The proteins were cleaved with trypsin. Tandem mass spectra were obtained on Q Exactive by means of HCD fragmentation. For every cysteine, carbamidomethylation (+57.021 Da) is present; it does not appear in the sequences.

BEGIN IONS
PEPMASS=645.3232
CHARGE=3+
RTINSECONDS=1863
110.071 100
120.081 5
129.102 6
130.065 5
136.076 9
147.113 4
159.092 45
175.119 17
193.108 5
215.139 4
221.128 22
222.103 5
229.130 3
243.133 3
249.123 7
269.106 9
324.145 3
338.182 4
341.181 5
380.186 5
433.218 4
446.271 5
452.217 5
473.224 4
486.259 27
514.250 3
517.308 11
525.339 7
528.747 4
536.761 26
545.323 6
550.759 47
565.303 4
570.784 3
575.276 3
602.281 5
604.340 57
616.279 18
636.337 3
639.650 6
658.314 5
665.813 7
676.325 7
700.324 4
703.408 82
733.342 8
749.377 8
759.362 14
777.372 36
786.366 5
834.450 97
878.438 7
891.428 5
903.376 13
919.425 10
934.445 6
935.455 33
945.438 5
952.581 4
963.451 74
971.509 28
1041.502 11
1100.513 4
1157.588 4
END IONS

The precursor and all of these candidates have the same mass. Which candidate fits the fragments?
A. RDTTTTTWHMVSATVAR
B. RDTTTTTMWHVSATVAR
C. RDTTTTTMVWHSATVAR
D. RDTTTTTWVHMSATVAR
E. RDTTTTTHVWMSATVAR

Choose A, RDTTTTTWHMVSATVAR. Looking at matched b and y ions, we get 17 for A, 11 for B, 9 for C, 12 for D and 9 for E.

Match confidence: 99%
Fragment assignments: y1 = 175.119; y4 = 446.271; y5 = 517.308; y6 = 604.340; y7 = 703.408; y8 = 834.450; y9 = 971.509; y9²⁺ = 486.259; y10 = 1157.588; b5 = 575.276; b6 = 676.325; b7 = 777.372; b8 = 963.451; b9 = 1100.513; b9²⁺ = 550.759; b10²⁺ = 616.279; b11²⁺ = 665.813; y2-NH3 = 229.130; y10-NH3²⁺ = 570.784; b6-H2O = 658.314; b7-H2O = 759.362; b7-H2O²⁺ = 380.186; b8-H2O = 945.438; b8-H2O²⁺ = 473.224; b12-H2O²⁺ = 700.324; b14-H2O²⁺ = 786.366; a7 = 749.377; a8 = 935.455; p-NH3³⁺ = 639.650; HM internal = 269.106; WH internal = 324.145; imm. H = 110.071; imm. W = 159.092